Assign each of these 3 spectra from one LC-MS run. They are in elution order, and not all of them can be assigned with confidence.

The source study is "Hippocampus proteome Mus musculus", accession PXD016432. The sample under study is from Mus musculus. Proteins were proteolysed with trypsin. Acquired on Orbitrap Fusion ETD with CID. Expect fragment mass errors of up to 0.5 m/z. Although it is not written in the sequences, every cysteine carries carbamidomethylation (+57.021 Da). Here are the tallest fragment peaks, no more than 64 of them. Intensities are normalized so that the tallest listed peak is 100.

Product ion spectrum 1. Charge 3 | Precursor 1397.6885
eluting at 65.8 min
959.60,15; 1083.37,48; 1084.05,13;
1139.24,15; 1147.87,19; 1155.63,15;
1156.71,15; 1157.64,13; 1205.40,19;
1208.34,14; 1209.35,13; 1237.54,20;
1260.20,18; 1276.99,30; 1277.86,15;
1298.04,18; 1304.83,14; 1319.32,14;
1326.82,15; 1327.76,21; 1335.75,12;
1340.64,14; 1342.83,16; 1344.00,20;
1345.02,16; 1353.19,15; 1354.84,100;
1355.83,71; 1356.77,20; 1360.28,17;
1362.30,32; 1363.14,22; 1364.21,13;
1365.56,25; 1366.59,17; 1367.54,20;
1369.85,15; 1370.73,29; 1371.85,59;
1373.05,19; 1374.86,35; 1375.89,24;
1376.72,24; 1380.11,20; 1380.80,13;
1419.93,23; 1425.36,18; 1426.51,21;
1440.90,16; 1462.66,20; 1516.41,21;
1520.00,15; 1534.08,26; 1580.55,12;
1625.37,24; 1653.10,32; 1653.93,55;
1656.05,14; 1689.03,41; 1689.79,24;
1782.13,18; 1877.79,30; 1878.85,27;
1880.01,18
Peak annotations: nothing assigned
First choice: not identified

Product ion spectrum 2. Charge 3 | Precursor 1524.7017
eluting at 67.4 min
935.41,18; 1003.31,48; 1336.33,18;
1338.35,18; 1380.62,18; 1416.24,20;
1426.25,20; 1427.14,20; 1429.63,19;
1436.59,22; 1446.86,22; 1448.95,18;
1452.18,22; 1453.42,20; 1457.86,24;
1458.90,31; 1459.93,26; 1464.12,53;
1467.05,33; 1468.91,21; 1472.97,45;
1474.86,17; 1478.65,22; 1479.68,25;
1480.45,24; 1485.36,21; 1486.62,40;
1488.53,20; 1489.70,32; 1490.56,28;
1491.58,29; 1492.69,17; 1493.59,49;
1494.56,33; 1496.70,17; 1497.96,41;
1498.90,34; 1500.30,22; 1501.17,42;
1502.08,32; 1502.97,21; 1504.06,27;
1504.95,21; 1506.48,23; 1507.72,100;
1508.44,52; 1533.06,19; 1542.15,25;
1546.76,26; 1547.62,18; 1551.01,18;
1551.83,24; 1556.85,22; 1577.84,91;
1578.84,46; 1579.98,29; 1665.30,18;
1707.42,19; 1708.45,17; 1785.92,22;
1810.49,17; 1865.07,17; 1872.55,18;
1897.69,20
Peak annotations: nothing assigned
First choice: unidentified

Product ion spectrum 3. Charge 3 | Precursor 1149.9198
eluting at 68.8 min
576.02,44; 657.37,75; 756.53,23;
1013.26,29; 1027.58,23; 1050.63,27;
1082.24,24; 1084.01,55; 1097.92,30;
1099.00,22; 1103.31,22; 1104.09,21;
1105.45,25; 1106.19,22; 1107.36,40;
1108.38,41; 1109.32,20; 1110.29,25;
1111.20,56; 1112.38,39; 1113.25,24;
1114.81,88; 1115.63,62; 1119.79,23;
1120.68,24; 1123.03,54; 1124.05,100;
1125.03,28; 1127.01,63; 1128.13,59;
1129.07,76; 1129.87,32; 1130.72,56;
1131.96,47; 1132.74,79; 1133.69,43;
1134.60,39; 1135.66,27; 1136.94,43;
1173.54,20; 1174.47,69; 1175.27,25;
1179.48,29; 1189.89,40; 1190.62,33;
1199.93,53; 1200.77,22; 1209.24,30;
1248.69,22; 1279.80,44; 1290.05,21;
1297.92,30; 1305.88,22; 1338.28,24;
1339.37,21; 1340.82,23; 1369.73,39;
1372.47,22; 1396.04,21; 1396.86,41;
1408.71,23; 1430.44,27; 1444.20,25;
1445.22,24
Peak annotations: y7 (657.37); y8 +V (756.53); y12(2+) (576.02); y20(2+) (1050.63); y26(2+) (1408.71); b9 (1190.62); b9-17 (1173.54)
First choice: (+43.01)-TIQFVDWCPTGFKVGINYQPPTVVPGGDLAK (confidence 35%); else something else (confidence 65%)